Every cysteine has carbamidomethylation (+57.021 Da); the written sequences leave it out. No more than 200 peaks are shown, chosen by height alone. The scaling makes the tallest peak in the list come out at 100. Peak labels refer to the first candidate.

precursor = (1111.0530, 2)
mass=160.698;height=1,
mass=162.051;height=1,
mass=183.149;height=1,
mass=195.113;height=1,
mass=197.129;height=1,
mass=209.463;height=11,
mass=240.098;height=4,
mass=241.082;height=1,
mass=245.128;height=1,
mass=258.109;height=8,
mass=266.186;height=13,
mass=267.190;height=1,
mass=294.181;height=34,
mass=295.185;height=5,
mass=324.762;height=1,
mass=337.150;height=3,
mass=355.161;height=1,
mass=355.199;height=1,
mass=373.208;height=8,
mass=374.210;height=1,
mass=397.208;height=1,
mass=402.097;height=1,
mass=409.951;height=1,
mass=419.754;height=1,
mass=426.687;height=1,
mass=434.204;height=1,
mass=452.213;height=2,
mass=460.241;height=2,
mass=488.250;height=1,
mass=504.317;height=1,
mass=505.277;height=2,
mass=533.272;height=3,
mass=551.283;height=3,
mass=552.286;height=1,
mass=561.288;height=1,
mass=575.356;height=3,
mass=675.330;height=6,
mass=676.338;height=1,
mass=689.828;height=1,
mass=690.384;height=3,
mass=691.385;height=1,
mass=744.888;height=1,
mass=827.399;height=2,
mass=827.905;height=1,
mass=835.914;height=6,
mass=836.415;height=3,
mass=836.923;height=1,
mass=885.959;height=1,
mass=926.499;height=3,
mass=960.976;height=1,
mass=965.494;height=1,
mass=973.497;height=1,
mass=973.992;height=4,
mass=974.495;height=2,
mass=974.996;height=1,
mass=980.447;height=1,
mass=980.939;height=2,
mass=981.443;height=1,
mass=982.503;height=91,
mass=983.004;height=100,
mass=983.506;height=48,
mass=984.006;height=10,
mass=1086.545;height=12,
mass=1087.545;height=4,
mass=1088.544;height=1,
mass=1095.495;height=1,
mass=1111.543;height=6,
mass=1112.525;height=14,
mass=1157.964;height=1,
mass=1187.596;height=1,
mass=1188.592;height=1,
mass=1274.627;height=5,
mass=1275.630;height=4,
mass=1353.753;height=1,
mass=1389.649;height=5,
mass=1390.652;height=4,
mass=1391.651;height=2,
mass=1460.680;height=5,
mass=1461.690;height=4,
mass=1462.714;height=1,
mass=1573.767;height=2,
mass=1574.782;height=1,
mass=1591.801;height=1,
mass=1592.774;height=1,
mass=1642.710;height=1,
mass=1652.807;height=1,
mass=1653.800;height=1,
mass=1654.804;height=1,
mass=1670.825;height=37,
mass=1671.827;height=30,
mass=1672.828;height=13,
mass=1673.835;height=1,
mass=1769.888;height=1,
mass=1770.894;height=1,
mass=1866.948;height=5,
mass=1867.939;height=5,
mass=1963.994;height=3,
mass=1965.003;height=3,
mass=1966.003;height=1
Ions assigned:
mz,ion
373.208,y3+
460.241,y4+
561.288,y5+
675.330,y6+
1086.545,y10+
1187.596,y11+
1274.627,y12+
1389.649,y13+
1460.680,y14+
1573.767,y15+
1670.825,y16+
835.914,y16++
1769.888,y17+
1866.948,y18+
1963.994,y19+
982.503,y19++
258.109,b2+
355.161,b3+
452.213,b4+
551.283,b5+
355.199,y3-H2O+
1652.807,y16-H2O+
1653.800,y16-NH3+
827.399,y16-NH3++
973.497,y19-H2O++
973.992,y19-NH3++
240.098,b2-H2O+
241.082,b2-NH3+
337.150,b3-H2O+
434.204,b4-H2O+
533.272,b5-H2O+
195.113,int(PP)
197.129,int(PV)
294.181,int(PPV)
397.208,int(PLAD)
504.317,int(PPVPL)
575.356,int(PPVPLA)
295.185,int(PPV) isotope
374.210,y3+ isotope
552.286,b5+ isotope
676.338,y6+ isotope
827.905,y16-NH3++ isotope
836.415,y16++ isotope
836.923,y16++ 2nd isotope
974.495,y19-NH3++ isotope
974.996,y19-NH3++ 2nd isotope
983.004,y19++ isotope
983.506,y19++ 2nd isotope
984.006,y19++ 3rd isotope
1087.545,y10+ isotope
1088.544,y10+ 2nd isotope
1188.592,y11+ isotope
1275.630,y12+ isotope
1390.652,y13+ isotope
1391.651,y13+ 2nd isotope
1461.690,y14+ isotope
1574.782,y15+ isotope
1654.804,y16-NH3+ isotope
1671.827,y16+ isotope
1672.828,y16+ 2nd isotope
1673.835,y16+ 3rd isotope
1770.894,y17+ isotope
1867.939,y18+ isotope
1965.003,y19+ isotope
1966.003,y19+ 2nd isotope
Possible peptides:
  EQPPVPLADSTPNTVNTSPEK (99%)
Mods: none | Theoretical neutral mass: 2220.0910 Da | Error: +0.2 ppm | Protein's organism: Synechocystis sp. | Residues the ladder does not order: E1-Q2, P12-V15, P19-K21

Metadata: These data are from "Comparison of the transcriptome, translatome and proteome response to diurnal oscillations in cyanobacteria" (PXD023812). Organism of origin: Synechocystis sp. PCC 6803 substr. GT-I. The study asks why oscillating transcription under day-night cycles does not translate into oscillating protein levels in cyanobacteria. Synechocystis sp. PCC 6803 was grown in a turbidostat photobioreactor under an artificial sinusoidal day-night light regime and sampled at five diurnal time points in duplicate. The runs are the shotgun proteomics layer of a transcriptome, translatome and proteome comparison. Recorded for this sample: strain: PCC 6803 substrain GT-I; material: cells; medium: BG-11; setting: turbidostat photobioreactor, artificial day-night light regime, 7% CO2. The digest was prepared with trypsin. Fragment spectra were generated by HCD and measured on Q Exactive HF.